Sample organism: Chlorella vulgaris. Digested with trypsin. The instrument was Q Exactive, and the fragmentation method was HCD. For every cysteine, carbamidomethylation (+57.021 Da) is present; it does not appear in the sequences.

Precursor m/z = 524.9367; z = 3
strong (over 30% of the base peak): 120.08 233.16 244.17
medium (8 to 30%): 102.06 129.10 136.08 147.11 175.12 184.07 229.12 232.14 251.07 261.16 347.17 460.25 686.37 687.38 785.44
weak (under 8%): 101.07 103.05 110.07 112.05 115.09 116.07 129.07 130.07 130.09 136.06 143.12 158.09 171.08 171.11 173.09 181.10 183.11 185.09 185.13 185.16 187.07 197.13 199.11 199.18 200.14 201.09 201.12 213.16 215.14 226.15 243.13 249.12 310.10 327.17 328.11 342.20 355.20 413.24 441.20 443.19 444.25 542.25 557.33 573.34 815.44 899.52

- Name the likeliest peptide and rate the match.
  1. ESELTPTGANLLDGR [fairly confident, 90%]

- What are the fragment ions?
  232.14 = y2+; 460.25 = y4+; 687.38 = y6+; 347.17 = y3+; 102.06 = a1+; 175.12 = y1+; 815.44 = y8+; 573.34 = y5+; 542.25 = b5-H2O+; 158.09 = y1-NH3+; 328.11 = b3-H2O+

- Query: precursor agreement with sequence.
  Theoretical m/z = 524.9336, thus error = +5.8 ppm.

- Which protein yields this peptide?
  peptidylprolyl isomerase (D9Q98_005486, A0A9D4TM31), residues 361 to 375.

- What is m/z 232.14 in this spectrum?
  Identity of m/z 232.14: y2+ - the last 2 residues (GR), charge 1+.